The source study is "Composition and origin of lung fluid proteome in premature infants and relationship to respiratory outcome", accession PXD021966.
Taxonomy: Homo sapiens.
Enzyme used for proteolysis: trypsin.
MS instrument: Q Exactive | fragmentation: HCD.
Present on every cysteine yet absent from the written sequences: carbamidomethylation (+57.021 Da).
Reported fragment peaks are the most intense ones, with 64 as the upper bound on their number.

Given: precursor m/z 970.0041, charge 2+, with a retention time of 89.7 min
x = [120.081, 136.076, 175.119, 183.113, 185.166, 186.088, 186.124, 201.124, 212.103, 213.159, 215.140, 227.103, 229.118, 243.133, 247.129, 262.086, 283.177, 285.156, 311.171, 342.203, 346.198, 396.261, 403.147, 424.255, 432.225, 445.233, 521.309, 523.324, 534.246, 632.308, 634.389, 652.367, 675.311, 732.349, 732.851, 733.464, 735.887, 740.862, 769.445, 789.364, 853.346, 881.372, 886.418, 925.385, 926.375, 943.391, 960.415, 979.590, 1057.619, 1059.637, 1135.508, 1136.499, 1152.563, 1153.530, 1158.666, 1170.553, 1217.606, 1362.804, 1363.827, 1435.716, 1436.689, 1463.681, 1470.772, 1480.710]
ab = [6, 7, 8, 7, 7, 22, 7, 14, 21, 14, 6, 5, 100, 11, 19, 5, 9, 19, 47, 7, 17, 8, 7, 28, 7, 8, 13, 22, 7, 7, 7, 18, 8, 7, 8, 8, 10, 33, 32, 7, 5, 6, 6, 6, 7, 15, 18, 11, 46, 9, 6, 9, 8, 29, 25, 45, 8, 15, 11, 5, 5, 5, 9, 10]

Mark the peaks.
247.129 [y2], 346.198 [y3], 769.445 [y7], 979.590 [y9], 186.088 [b2], 285.156 [b3], 432.225 [b4], 675.311 [b6], 960.415 [b9], 1170.553 [b11], 1480.710 [b14], 229.118 [y2-H2O], 943.391 [b9-NH3], 1153.530 [b11-NH3], 1463.681 [b14-NH3], 185.166 [internal VI-CO], 212.103 [internal NP], 213.159 [internal VI], 311.171 [internal PNV], 342.203 [internal IVE], 424.255 [internal LPNV], 521.309 [internal PLPNV], 523.324 [internal PNVIV], 634.389 [internal PLPNVI], 652.367 [internal PNVIVE], 120.081 [Imm-F]

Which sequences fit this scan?
GQVFDQNGNPLPNVIVEV
Conf.: high
Not ruled out: none

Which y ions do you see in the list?
y2, y3, y7 and y9.